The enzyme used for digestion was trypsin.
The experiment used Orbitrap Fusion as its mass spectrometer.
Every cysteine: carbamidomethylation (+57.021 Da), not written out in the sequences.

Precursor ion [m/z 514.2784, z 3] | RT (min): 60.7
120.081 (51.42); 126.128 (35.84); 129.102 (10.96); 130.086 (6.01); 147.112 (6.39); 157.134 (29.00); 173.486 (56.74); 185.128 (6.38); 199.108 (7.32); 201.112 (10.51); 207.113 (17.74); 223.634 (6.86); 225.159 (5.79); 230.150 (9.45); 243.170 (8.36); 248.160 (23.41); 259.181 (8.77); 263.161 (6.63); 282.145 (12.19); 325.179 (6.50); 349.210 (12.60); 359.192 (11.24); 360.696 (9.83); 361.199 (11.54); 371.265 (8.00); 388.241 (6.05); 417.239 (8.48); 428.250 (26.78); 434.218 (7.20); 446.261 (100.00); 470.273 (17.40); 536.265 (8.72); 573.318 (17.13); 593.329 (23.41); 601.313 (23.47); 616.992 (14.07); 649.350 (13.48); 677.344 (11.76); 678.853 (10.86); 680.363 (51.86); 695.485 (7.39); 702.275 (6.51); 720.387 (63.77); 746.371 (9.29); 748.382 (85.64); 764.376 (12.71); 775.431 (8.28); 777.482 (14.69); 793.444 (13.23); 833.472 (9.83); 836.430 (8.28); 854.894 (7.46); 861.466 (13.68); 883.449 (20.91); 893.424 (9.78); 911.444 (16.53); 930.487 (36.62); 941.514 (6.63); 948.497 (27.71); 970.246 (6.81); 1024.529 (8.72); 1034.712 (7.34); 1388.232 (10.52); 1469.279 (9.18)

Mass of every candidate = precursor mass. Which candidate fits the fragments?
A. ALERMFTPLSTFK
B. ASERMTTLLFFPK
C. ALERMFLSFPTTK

Candidate C, ALERMFLSFPTTK. b and y ions matched: 7 for A, 1 for B and 15 for C.

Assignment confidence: 99%
Labelled peaks:
  147.112 y1
  248.160 y2
  349.210 y3
  446.261 y4
  223.634 y4++
  593.329 y5
  680.363 y6
  793.444 y7
  678.853 y11++
  185.128 b2
  470.273 b4
  601.313 b5
  748.382 b6
  861.466 b7
  948.497 b8
  129.102 y1-H2O
  130.086 y1-NH3
  230.150 y2-H2O
  428.250 y4-H2O
  775.431 y7-H2O
  930.487 b8-H2O
  157.134 a2
  573.318 a5
  720.387 a6
  833.472 a7
  199.108 internal-PT
  120.081 imm. F